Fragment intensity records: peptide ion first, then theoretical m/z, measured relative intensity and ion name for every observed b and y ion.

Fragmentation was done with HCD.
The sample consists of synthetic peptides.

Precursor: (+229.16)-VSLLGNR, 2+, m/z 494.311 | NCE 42
175.119|100 "y(1)"
529.355|88 "b(3)"
416.271|77 "b(2)"
329.239|46 "b(1)"
659.383|35 "y(6)"
642.439|21 "b(4)"
699.460|21 "b(5)"
346.183|16 "y(3)"
459.267|13 "y(4)"
572.352|8 "y(5)"
289.162|7 "y(2)"

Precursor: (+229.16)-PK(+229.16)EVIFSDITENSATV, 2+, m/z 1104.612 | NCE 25
995.549|100 "b(14)++"
1046.072|97 "b(15)++"
960.030|93 "b(13)++"
916.514|80 "b(12)++"
859.492|56 "b(11)++"
687.905|47 "b(8)++"
794.971|29 "b(10)++"
744.447|27 "b(9)++"
1487.887|23 "b(9)"
1025.676|20 "b(5)"
912.592|14 "b(4)"
721.336|13 "y(7)"
1172.744|13 "b(6)"
1374.803|13 "b(8)"
219.134|7 "y(2)"

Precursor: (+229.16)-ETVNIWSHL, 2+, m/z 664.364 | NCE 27
655.356|100 "y(5)"
269.161|97 "y(2)"
598.817|94 "b(8)++"
1059.567|83 "b(7)"
356.193|64 "y(3)"
786.456|53 "b(5)"
972.535|48 "b(6)"
673.372|24 "b(4)"
542.272|22 "y(4)"
559.329|8 "b(3)"
359.213|5 "b(1)"
769.399|3 "y(6)"
460.260|2 "b(2)"
969.515|2 "y(8)"

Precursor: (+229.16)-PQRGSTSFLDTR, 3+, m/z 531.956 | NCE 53
276.167|100 "y(2)"
175.119|45 "y(1)"
455.282|9 "b(2)"
306.195|2 "b(3)++"
334.706|2 "b(4)++"
391.194|2 "y(3)"
428.746|2 "b(6)++"
472.262|2 "b(7)++"
504.278|1 "y(4)"

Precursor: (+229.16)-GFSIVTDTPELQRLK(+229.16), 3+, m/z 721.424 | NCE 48
521.292|100 "b(3)"
634.376|55 "b(4)"
376.276|45 "y(1)"
287.192|44 "b(1)"
434.260|43 "b(2)"
489.360|25 "y(2)"
733.445|21 "b(5)"
949.519|15 "b(7)"
607.377|7 "y(8)++"
1112.699|6 "y(7)"
834.492|5 "b(6)"
886.604|4 "y(5)"
1213.747|4 "y(8)"
443.805|3 "y(5)++"
556.853|2 "y(7)++"
645.461|2 "y(3)"
773.519|2 "y(4)"
938.541|2 "y(14)++"
1328.774|2 "y(9)"
1528.890|2 "y(11)"
387.263|1 "y(4)++"
1050.567|1 "b(8)"
1429.821|1 "y(10)"

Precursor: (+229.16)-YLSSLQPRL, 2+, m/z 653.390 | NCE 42
680.382|100 "b(4)"
393.234|96 "b(1)"
385.256|47 "y(3)"
800.462|45 "y(7)"
593.350|43 "b(3)"
506.318|39 "b(2)"
793.466|39 "b(5)"
921.524|27 "b(6)"
913.547|25 "y(8)"
513.314|12 "y(4)"
587.843|10 "b(8)++"
713.430|9 "y(6)"
626.398|7 "y(5)"
288.203|3 "y(2)"
132.102|2 "y(1)"

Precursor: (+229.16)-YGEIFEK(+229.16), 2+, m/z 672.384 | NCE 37
579.298|100 "b(3)"
376.276|89 "y(1)"
652.387|58 "y(3)"
692.382|55 "b(4)"
393.234|46 "b(1)"
951.535|40 "y(6)"
505.318|37 "y(2)"
765.471|36 "y(4)"
839.450|26 "b(5)"
968.493|26 "b(6)"
450.255|17 "b(2)"
894.513|8 "y(5)"

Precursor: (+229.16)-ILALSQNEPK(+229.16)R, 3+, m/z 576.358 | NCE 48
527.375|100 "b(3)"
343.254|78 "b(1)"
456.338|72 "b(2)"
175.119|49 "y(1)"
640.460|28 "b(4)"
315.218|25 "y(3)++"
629.430|18 "y(3)"
727.492|11 "b(5)"
1087.606|10 "y(7)"
636.367|5 "y(9)++"
692.909|5 "y(10)++"
600.849|4 "y(8)++"
1200.690|4 "y(8)"
1271.727|4 "y(9)"
544.307|3 "y(7)++"
872.515|3 "y(5)"
379.740|2 "y(4)++"
436.761|2 "y(5)++"
758.472|2 "y(4)"
969.593|2 "b(7)"
1000.574|2 "y(6)"
266.692|1 "y(2)++"
500.790|1 "y(6)++"
1384.811|1 "y(10)"

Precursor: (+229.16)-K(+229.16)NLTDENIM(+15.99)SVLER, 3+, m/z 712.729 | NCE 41
515.818|100 "b(5)++"
637.361|94 "b(7)++"
175.119|56 "y(1)"
516.314|47 "y(4)"
580.340|47 "b(6)++"
351.239|26 "b(2)++"
693.903|22 "b(8)++"
603.346|19 "y(5)"
407.781|17 "b(3)++"
458.305|14 "b(4)++"
294.218|9 "b(1)++"
1030.630|8 "b(5)"
417.246|7 "y(3)"
304.162|6 "y(2)"
587.428|6 "b(1)"
701.471|6 "b(2)"
1273.715|6 "b(7)"
814.555|3 "b(3)"
1159.672|3 "b(6)"
750.381|2 "y(6)"
767.421|2 "b(9)++"
915.603|2 "b(4)"

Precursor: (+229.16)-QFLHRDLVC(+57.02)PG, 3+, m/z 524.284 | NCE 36
173.092|100 "y(2)"
513.788|73 "b(6)++"
570.330|67 "b(7)++"
619.864|60 "b(8)++"
699.879|15 "b(9)++"
333.123|9 "y(3)"
358.229|8 "b(1)"
618.381|6 "b(3)"
456.274|5 "b(5)++"
120.081|4 "F immonium"
755.440|2 "b(4)"
1139.652|2 "b(7)"
1213.615|2 "y(10)"
1238.721|2 "b(8)"
378.224|1 "b(4)++"
1026.568|1 "b(6)"

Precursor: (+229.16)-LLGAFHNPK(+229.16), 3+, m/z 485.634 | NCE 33
473.328|100 "y(2)"
731.465|42 "b(5)"
491.787|32 "b(7)++"
584.397|31 "b(4)"
434.766|28 "b(6)++"
376.276|20 "y(1)"
587.371|17 "y(3)"
362.719|9 "y(4)++"
237.168|7 "y(2)++"
513.360|7 "b(3)"
343.254|4 "b(1)"
456.338|3 "b(2)"
868.524|2 "b(6)"
294.189|1 "y(3)++"
724.430|1 "y(4)"